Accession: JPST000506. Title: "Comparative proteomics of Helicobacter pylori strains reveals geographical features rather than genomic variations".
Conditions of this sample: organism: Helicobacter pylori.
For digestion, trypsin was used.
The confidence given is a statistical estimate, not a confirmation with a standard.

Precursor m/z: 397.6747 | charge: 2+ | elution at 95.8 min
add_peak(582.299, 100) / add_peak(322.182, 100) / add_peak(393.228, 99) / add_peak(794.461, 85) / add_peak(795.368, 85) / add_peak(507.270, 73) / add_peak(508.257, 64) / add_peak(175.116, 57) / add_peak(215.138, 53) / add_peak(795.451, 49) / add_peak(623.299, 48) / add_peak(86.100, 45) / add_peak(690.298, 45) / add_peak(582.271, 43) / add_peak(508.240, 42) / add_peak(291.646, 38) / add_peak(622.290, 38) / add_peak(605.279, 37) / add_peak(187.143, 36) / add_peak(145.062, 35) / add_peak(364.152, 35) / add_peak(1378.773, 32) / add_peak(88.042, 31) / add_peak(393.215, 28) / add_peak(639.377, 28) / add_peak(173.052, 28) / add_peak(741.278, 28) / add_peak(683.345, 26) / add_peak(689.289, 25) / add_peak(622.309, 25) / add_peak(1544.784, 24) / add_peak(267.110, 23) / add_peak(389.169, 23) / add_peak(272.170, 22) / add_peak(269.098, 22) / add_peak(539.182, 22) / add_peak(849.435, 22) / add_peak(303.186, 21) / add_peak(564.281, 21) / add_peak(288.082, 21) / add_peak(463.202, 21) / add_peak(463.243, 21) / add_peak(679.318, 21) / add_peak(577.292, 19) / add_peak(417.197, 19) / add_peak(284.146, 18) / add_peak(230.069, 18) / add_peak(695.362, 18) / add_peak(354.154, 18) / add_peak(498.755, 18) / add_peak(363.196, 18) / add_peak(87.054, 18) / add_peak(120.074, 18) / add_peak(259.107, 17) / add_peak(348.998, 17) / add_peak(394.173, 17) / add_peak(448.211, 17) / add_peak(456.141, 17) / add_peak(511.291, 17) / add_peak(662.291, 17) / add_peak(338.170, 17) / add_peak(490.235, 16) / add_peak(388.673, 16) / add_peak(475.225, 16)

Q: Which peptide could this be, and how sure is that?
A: DGN(+0.98)NAFR - probable, 85%

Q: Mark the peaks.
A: N immonium (87.054) | a2 (145.062) | y1 (175.116) | b3 (288.082) | y2 (322.182) | precursor-H2O(2+) (388.673) | precursor-NH3(2+) (389.169) | y3 (393.228) | b5-NH3 (456.141) | y4-NH3 (490.235) | y4 (507.270) | y5-NH3 (605.279) | y5 (622.290) | y6-NH3 (662.291) | y6 (679.318)

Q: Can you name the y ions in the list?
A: y1, y2, y3, y4, y5 and y6.

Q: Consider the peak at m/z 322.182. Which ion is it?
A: The m/z 322.182 peak is y2, meaning the last 2 residues (FR), charge 1+.

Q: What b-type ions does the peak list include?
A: b3.

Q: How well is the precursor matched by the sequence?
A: Using the theoretical m/z of 397.6750, one obtains an error of -0.8 ppm.